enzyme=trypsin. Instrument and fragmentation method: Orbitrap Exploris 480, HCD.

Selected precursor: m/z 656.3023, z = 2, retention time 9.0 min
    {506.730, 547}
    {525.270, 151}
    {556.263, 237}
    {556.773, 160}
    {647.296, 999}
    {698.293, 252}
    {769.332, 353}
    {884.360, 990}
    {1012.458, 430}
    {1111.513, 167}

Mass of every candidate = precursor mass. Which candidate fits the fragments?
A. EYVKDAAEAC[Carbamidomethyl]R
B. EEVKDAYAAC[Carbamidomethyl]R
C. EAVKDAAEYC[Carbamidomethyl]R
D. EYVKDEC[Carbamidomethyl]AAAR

Result: C, EAVKDAAEYC[Carbamidomethyl]R. Matching b and y ions: 0 for A, 0 for B, 7 for C and 0 for D.

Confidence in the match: secure, 99%
Explained peaks:
506.730	y8++
525.270	b5-H2O
556.263	y9++
647.296	precursor-H2O++
698.293	y5
769.332	y6
884.360	y7
1012.458	y8
1111.513	y9